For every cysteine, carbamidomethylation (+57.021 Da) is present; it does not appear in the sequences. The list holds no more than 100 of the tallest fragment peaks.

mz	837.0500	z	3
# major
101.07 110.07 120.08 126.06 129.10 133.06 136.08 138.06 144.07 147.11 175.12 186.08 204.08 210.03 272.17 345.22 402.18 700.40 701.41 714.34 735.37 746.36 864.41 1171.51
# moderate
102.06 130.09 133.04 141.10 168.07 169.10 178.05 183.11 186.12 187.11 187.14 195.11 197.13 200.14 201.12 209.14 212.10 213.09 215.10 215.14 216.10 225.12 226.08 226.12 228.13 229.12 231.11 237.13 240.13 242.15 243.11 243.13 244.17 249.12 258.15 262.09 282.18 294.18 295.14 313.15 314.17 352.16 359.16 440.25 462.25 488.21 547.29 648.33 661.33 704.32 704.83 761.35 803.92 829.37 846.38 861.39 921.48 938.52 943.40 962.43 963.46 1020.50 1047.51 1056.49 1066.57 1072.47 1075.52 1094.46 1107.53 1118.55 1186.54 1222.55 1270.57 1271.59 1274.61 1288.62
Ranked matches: {"SANQSPQ[Deamidated]SVGSSGVDSGVESTSDGLR": "65%", "SANQSPQSVGSSGVDSGVESTSDGLR with an M+1 precursor": "15%"}
Identified fragments, taking the likeliest candidate:
ion	m/z
Q immonium	101.07
E immonium	102.06
y1	175.12
y3	345.22
b5	488.21
y5	547.29
y6	648.33
y13^2	661.33
y7	735.37
y8-H2O	846.38
y8	864.41
y10	1020.50
y11	1107.53
y12	1222.55
b14-NH3	1270.57

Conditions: Organism: Homo sapiens. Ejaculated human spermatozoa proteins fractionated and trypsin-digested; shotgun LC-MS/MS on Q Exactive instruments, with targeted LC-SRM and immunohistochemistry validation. Sample conditions: material: ejaculated spermatozoa. Proteolytic enzyme: trypsin. Fragmented by HCD.